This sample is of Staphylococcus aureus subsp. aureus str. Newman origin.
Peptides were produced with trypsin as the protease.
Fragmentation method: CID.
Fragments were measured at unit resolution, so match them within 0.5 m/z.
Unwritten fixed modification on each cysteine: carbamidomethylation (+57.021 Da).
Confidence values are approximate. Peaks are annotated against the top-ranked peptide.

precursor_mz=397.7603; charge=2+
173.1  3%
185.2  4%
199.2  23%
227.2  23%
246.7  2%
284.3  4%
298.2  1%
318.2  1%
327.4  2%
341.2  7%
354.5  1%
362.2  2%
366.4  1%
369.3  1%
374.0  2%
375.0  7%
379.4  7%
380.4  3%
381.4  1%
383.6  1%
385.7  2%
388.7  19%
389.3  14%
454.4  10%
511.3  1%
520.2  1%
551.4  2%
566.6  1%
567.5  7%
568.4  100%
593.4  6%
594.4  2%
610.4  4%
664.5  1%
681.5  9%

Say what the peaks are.
185.2 -> y1 | 284.3 -> y2 | 454.4 -> y4 | 568.4 -> y5 | 681.5 -> y6 | 227.2 -> b2 | 610.4 -> b6 | 379.4 -> y3-H2O | 551.4 -> y5-NH3 | 593.4 -> b6-NH3 | 199.2 -> a2 | 388.7 -> prec-H2O++ | 594.4 -> b6-NH3 M+1

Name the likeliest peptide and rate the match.
ILNGLVR(+10.01) (prob. 0.99)

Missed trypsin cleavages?
Zero.

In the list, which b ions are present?
b2 and b6.

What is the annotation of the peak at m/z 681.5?
The ion observed at m/z 681.5 is y6. It represents the last 6 residues (LNGLVR), charge 1+.